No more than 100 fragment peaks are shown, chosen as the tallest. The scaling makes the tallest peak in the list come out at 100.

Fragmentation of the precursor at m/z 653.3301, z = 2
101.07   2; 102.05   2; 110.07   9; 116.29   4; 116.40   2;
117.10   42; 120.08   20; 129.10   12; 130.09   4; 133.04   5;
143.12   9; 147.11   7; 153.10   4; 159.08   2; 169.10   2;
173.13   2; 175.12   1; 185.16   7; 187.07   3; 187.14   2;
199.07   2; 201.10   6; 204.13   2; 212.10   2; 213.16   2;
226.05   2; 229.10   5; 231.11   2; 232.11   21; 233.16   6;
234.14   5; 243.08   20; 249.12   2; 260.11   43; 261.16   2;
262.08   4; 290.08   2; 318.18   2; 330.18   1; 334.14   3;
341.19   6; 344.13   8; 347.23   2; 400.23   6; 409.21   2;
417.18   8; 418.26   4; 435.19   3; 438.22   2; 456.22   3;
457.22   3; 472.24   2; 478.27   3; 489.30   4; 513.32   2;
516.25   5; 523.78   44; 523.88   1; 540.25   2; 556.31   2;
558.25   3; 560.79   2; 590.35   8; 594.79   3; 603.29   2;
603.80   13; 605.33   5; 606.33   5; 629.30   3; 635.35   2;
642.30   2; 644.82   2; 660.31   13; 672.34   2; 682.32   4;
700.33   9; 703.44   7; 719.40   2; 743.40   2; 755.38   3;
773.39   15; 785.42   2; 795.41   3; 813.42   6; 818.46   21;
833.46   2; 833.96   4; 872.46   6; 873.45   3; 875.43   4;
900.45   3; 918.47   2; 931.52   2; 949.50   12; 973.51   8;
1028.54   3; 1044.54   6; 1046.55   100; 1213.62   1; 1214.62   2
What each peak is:
129.10,y1-H2O
130.09,y1-NH3
133.04,imm. C(cam)
147.11,y1
201.10,int. PM-CO
229.10,int. PM
232.11,a2
234.14,y2
260.11,b2
344.13,int. PMD
347.23,y3
418.26,y4
489.30,y5
523.78,y10++
558.25,int. PMDLT
590.35,y6
594.79,y11-H2O++
603.80,y11++
629.30,int. PMDLTA
703.44,y7
818.46,y8
949.50,y9
1028.54,y10-H2O
1046.55,y10
Top hit: VC[Carbamidomethyl]PMDLTAALSK
Certainty: 0.99
Formula: C55H96N14O18S2 | Theoretical neutral mass: 1304.6468 Da | Explained intensity: 51% | Backbone bonds with an ion: 11 of 11
Likely also present: DAFTVLGFDHGK, charge 2, m/z 653.82; its peaks: b2 187.07, y2 204.13, b3 334.14, y3 341.19, b4 435.19, y4 456.22, y5 603.29, y6 660.31, y7 773.39, y8 872.46, y9 973.51

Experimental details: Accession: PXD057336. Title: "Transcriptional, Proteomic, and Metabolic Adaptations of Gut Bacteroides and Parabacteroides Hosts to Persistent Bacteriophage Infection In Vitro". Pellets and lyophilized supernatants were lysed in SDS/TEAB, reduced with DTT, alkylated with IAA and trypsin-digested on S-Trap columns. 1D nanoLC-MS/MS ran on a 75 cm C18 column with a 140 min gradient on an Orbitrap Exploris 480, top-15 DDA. Protease for the digest: trypsin. Fragmentation: HCD; instrument: Orbitrap Exploris 480.